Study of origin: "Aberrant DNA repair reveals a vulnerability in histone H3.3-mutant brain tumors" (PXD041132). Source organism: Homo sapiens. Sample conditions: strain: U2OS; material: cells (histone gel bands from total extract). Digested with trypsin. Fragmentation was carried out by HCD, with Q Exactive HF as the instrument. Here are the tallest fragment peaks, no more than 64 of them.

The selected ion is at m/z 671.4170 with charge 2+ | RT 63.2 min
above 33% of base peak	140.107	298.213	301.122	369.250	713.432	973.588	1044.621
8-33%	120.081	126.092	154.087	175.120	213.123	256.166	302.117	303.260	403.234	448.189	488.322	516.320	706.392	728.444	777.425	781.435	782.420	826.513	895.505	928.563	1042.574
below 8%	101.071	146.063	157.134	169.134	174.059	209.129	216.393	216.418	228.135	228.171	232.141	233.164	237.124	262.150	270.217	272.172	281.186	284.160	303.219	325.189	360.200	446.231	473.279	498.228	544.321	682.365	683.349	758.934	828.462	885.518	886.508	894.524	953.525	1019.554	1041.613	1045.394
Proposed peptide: LK[Propionyl]AFIPQLLSR
Assignment confidence: 0.90
Alternatives: none
Modified residues: propionylation on K2; Monoisotopic mass: 1340.8180 Da; Precursor error: +1.1 ppm; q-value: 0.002; Source protein: Insulin-degrading enzyme (IDE, P14735); Protein positions: 712-722; Organism: Homo sapiens; Observed mass: 1340.819 Da
Identified fragments: 101.07 Imm-Q; 120.08 Imm-F; 175.12 y1; 228.17 internal K[Propionyl]A-CO; 256.17 internal K[Propionyl]A; 262.15 y2; 270.22 a2; 281.19 b2-NH3; 298.21 b2; 369.25 b3; 403.23 internal K[Propionyl]AF; 488.32 y4; 516.32 b4; 713.43 y6; 826.51 y7; 973.59 y8; 1044.62 y9